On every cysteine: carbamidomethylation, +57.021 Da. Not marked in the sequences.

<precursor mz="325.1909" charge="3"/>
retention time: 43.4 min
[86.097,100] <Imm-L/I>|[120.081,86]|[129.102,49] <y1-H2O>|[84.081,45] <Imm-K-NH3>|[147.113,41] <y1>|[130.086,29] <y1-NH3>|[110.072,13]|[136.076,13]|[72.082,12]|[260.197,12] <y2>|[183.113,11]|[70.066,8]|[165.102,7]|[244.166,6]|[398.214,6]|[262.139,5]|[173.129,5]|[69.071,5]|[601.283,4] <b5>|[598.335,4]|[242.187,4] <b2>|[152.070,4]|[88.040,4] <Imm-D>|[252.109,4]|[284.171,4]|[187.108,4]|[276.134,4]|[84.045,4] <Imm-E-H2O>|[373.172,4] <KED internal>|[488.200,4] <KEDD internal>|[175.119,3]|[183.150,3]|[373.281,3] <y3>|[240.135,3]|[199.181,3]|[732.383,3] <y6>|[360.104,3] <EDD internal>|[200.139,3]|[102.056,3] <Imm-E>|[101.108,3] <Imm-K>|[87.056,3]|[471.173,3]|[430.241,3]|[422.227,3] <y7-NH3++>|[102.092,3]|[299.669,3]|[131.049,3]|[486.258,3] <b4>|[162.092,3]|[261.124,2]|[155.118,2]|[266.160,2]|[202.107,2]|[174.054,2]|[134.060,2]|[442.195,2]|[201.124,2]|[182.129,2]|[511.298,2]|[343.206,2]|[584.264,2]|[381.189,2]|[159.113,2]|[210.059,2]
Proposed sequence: IKEDDLIK
Assignment confidence: near certain, 99%
PTMs: none
Calculated monoisotopic mass: 972.5492 Da
Explained intensity: 55%
Precursor neutral mass: 972.551 Da

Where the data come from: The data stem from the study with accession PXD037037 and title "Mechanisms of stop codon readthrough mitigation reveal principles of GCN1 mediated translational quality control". Species in the dataset: Caenorhabditis elegans and Homo sapiens. Proteins were proteolysed with trypsin. Mass spectrometer: Q Exactive HF. Fragmentation method: HCD.